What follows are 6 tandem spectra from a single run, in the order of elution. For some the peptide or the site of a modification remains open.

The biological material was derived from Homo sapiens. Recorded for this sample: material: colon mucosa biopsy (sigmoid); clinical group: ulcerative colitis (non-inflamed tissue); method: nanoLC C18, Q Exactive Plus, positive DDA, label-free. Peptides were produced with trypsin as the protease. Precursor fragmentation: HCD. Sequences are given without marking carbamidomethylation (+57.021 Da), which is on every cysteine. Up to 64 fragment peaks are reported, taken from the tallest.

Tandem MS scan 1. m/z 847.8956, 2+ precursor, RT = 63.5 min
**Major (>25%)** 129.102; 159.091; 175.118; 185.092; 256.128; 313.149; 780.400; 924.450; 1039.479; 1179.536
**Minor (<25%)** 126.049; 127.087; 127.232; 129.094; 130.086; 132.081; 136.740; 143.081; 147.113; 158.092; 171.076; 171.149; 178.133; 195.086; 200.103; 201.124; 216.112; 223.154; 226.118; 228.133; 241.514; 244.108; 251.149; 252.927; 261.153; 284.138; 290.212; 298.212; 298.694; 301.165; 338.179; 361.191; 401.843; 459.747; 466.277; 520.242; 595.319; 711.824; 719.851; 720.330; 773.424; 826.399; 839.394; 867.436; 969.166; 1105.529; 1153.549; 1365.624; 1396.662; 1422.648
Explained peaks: 175.118 [y1], 338.179 [y2], 466.277 [y3], 595.319 [y4], 780.400 [y6], 867.436 [y7], 924.450 [y8], 1039.479 [y9], 520.242 [y9^2], 719.851 [y12^2], 158.092 [a2], 839.394 [precursor-17^2], 200.103 [internal AAG], 159.091 [immonium W]
Peptide candidates:
1) [Carbamyl]-AAAGWRDGSGQEKYR (probable)
PTMs: carbamylation on the N-terminus
Explained intensity: 40%

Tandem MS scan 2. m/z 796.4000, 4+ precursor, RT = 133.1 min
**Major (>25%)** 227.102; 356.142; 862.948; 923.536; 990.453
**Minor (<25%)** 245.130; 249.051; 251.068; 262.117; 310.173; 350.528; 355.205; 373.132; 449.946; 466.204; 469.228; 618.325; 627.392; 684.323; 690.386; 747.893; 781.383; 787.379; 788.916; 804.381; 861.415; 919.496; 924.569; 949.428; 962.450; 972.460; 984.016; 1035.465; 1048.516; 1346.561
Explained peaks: 627.392 [y5], 923.536 [y8], 690.386 [y11^2], 747.893 [y12^2], 862.948 [y14^2], 919.496 [y15^2], 984.016 [y16^2], 618.325 [b5], 804.381 [b7], 861.415 [b8], 990.453 [b9], 788.916 [y13-17^2], 962.450 [a9], 227.102 [internal EP], 245.130 [internal LM], 262.117 [internal NF], 356.142 [internal EPE], 373.132 [internal GEGE], 469.228 [internal PEEL]
Peptide candidates:
1) KLNFN[Deamidated]GEGEPEELMVDNWRPAQPLKNR (favoured)
2) KLN[Deamidated]FNGEGEPEELMVDNWRPAQPLKNR (outside chance)
The fragments leave the site open.

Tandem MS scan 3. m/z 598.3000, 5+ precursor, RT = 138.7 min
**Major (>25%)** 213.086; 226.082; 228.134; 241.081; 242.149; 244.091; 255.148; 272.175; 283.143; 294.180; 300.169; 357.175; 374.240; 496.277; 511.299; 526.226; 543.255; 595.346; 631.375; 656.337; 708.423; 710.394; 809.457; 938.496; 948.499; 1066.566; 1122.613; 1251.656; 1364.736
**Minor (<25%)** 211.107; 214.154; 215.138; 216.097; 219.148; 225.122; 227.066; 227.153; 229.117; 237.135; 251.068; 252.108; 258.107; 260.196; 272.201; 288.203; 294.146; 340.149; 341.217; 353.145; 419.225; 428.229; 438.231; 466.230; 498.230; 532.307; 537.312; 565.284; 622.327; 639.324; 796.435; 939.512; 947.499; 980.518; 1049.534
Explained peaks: 260.196 [y2], 374.240 [y3], 511.299 [y4], 710.394 [y6], 809.457 [y7], 938.496 [y8], 1066.566 [y9], 300.169 [b2], 428.229 [b3], 543.255 [b4], 656.337 [b5], 622.327 [y5-17], 1049.534 [y9-17], 526.226 [b4-17], 639.324 [b5-17], 272.175 [a2], 357.175 [internal LQD]
Peptide candidates:
1) WLQDLQEEN[Deamidated]ESLKAHVQEVAQHNLK (uncertain)
2) WLQDLQ[Deamidated]EENESLKAHVQEVAQHNLK (outside chance)
3) WLQDLQEENESLKAHVQEVAQHNLK as its M+1 isotope (outside chance)

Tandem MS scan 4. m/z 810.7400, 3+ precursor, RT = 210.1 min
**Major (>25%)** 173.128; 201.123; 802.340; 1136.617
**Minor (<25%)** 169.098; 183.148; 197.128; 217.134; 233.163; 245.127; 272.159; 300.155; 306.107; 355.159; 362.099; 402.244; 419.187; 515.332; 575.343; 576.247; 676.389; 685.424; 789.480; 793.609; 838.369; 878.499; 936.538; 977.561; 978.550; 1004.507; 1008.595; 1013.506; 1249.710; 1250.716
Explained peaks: 575.343 [y5], 676.389 [y6], 789.480 [y7], 936.538 [y8], 1136.617 [y10], 1249.710 [y11], 201.123 [b2], 272.159 [b3], 173.128 [a2], 362.099 [internal DMD], 1250.716 [y11+i]
Peptide candidates:
1) SIASADMDFNQLEAFLTAQTKK as its M+1 isotope (probable)
PTMs: none
Explained intensity: 56%

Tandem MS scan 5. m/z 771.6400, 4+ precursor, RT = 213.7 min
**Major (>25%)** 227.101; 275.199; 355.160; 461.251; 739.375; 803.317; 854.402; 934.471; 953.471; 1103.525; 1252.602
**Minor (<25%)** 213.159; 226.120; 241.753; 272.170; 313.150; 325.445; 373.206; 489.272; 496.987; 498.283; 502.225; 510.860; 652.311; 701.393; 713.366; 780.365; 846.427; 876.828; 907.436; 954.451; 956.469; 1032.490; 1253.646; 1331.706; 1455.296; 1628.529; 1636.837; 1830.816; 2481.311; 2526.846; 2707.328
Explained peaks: 489.272 [y5], 739.375 [y7], 854.402 [y8], 953.471 [y9], 846.427 [b7], 1032.490 [b8], 1103.525 [b9], 907.436 [b15-17^2], 355.160 [internal PEQ]
Peptide candidates:
1) FLVHDSFWALPEQFLGNKVDSYGGSLR as its M+1 isotope (favoured)
2) FLVHDSFWALPEQFLGN[Deamidated]KVDSYGGSLR (outside chance)

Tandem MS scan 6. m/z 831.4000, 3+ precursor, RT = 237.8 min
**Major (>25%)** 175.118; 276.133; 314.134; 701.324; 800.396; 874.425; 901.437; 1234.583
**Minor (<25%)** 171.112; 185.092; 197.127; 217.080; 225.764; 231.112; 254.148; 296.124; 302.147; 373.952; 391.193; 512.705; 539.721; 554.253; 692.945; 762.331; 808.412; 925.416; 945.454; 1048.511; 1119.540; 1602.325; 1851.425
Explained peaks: 175.118 [y1], 391.193 [y3], 554.253 [y4], 701.324 [y5], 800.396 [y6], 901.437 [y7], 1048.511 [y8], 1119.540 [y9], 1234.583 [y10], 276.133 [b3], 874.425 [b9], 945.454 [b10], 171.112 [internal GI], 217.080 [internal TD], 296.124 [internal PTD-18], 314.134 [internal PTD]
Peptide candidates:
1) AGFALDEGIANPTDAFTVFYSER as its M+1 isotope (probable)
PTMs: none
Explained intensity: 70%